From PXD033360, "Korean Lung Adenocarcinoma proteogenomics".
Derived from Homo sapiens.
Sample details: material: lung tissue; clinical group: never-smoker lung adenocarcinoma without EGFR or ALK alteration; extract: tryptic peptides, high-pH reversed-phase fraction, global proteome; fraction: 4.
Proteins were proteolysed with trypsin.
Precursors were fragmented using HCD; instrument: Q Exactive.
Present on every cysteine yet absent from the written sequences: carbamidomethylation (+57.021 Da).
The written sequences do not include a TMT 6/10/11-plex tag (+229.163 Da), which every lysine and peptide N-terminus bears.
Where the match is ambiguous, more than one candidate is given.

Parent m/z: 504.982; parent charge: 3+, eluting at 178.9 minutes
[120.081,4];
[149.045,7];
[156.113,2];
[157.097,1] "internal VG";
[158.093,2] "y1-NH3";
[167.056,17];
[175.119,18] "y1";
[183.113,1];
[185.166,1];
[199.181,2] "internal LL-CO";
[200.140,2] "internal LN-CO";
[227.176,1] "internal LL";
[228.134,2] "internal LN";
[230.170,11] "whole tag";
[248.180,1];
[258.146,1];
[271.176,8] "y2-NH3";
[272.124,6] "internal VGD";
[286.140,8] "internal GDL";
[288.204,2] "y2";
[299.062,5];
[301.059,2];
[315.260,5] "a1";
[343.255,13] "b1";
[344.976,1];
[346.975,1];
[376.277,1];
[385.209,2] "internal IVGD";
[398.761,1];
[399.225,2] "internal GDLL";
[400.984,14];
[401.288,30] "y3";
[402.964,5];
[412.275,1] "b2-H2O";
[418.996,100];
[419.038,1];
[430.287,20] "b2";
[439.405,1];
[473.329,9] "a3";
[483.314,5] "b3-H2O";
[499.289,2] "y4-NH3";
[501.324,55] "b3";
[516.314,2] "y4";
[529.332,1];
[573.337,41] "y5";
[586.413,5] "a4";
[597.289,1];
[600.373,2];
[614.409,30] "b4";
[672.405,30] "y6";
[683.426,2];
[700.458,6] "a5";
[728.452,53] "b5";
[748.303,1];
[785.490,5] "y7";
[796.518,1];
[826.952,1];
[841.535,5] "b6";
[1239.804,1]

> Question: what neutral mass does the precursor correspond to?
1511.924 Da [(m/z − 1.00728) × 3].

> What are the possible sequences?
ISALNIVGDLLR
Conf.: firm
Also possible: nothing close

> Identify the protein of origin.
Nuclear distribution protein nudE homolog 1 (NDE1, Q9NXR1), residues 251 to 262; number of other genes with the same peptide: 1.

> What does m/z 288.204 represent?
Ion: y2. m/z: 288.204. Corresponds to the last 2 residues (LR), charge 1+.